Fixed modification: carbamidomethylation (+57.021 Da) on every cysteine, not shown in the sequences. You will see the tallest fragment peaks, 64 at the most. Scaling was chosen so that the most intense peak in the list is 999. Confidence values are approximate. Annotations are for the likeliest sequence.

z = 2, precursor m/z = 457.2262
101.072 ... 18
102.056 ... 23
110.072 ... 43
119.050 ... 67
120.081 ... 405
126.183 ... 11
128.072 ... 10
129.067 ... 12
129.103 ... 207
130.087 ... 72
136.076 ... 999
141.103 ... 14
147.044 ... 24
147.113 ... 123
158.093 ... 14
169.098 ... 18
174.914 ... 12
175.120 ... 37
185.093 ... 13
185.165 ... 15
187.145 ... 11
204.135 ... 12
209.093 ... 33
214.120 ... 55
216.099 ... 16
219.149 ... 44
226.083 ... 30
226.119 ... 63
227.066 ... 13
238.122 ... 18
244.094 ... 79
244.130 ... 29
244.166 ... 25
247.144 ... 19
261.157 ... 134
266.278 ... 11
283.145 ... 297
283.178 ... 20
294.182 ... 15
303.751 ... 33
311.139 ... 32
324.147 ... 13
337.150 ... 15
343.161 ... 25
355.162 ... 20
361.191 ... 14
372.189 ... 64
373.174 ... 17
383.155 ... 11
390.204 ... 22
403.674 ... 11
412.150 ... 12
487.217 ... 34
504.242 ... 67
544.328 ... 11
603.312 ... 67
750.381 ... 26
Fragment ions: E immonium (102.056), F immonium (120.081), y1-H2O (129.103), y1-NH3 (130.087), Y immonium (136.076), y1 (147.113), internal-VN (214.120), internal-NE-CO (216.099), internal-FV-CO (219.149), internal-NE-H2O (226.083), internal-NE (244.094), y2-NH3 (244.130), internal-FV (247.144), y2 (261.157), a2 (283.145), b2 (311.139), internal-VNE (343.161), internal-FVN (361.191), y3-H2O (372.189), y3-NH3 (373.174), y3 (390.204), y4-NH3 (487.217), y4 (504.242), y5 (603.312), y6 (750.381)
Top candidate: YFVNENK
How sure: 99%
Could also be: -
Calculated mass: 912.4341 Da
Error: +4.1 ppm
Intensity explained: 82%
Cleavages seen: 6 of 6

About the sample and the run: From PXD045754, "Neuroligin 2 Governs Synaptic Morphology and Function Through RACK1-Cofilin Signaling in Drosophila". Species of origin: Drosophila melanogaster. Experimental condition: extract: affinity pull-down. The digesting enzyme was trypsin. Setup: Q Exactive, HCD.